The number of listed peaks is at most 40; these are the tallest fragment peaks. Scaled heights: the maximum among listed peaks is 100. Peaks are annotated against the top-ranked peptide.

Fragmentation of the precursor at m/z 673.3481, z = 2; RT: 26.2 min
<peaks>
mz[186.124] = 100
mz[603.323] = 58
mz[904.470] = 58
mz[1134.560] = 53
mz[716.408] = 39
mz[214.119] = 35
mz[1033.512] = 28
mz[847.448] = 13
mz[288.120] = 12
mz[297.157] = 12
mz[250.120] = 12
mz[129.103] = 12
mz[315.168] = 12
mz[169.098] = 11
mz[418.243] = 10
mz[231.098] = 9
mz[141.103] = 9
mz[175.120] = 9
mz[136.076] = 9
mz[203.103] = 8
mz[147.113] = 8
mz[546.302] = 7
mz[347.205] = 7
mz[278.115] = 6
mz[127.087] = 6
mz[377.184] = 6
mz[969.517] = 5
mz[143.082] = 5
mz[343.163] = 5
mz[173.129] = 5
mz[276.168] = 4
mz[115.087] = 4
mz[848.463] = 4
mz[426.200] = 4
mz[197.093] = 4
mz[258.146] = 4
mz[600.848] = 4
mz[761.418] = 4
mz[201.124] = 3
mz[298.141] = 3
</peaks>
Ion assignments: y1 147.113, y8 969.517, b2 278.115, b3 377.184, y1-18 129.103, a2 250.120, Y immonium 136.076
Proposed peptide: NYVVQFDHPVK
Probability correct: 90%
PTMs: none
Molecular formula: C63H92N16O17
Precursor error: -0.7 ppm
Share of listed intensity explained: 9%
Backbone bonds with an ion: 3 of 10
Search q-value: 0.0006
Neutral mass: 1344.682 Da

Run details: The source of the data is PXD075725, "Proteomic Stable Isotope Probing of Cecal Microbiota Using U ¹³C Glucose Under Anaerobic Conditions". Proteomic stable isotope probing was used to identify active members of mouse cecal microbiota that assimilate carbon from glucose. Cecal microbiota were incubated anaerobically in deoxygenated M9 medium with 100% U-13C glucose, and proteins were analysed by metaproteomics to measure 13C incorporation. Recorded for this sample: organism: mouse cecal microbiota; treatment: 100% U-13C glucose labelling; medium: deoxygenated M9 medium with 0.3 g/L sodium thioglycolate; setting: anaerobic incubation. The proteins had been digested by trypsin. The fragmentation method was HCD, and the measurements were made on Orbitrap Fusion Lumos.